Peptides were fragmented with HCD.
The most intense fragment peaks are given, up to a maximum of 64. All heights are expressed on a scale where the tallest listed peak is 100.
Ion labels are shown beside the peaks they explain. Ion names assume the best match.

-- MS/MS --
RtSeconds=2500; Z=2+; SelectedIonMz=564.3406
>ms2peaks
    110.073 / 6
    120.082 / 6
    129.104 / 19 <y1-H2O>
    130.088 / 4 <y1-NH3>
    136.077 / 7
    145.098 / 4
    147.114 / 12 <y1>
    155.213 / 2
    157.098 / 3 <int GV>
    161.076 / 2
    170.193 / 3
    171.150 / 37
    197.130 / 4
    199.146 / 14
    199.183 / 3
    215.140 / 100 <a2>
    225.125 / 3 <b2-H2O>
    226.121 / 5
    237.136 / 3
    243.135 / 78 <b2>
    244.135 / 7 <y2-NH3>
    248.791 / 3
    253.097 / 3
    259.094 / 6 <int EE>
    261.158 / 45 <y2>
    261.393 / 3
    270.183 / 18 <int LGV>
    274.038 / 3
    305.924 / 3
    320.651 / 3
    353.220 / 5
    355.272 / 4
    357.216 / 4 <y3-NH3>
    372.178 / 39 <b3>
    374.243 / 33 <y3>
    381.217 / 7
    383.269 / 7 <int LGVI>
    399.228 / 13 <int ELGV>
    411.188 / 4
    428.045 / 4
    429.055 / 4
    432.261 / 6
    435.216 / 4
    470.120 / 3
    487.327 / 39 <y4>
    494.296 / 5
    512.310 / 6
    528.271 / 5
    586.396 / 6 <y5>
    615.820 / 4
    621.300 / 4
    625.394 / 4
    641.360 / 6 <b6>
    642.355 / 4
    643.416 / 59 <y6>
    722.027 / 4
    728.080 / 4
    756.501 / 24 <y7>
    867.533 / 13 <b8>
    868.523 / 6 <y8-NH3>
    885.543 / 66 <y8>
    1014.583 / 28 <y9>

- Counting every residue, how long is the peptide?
  Length: 10 residues.

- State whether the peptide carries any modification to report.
  Negative.

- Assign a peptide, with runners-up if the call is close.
  IEELGVIINK - 0.99

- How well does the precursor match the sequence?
  Taking 564.3372 as the calculated m/z, the error equals +6.1 ppm.